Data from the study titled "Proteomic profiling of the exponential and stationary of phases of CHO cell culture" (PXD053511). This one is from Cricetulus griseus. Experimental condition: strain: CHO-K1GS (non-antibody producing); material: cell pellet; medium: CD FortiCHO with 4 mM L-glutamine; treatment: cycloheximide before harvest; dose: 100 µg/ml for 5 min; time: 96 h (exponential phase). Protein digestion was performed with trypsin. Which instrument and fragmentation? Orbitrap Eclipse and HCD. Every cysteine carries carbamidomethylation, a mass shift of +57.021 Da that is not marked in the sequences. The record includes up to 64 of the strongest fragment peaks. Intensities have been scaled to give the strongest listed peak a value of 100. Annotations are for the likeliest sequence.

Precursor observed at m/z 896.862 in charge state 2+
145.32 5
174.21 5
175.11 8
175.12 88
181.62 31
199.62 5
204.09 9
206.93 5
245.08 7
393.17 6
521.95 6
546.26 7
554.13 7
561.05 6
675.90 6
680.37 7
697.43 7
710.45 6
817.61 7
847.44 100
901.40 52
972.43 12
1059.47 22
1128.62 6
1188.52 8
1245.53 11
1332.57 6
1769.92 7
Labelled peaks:
175.12 → y1 +R
546.26 → y6
901.40 → y9 +PEE
972.43 → y10 +A
1059.47 → y11 +S
1188.52 → y12 +E
1245.53 → y13 +G
1332.57 → y14 +S
245.08 → DE internal
Possible identities:
1) ESDESGESAPEEGGEGAR - 90%
Modified residues: none; Monoisotopic mass: 1791.7031 Da; Explained intensity: 47%; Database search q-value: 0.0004; Protein: Autophagy-related protein 9 (Atg9a, A0A8C2MQ54); Protein positions: 736-753; Neutral mass: 1791.709 Da; Residues the ladder does not order: E1-E4, P10-E12, G13-A17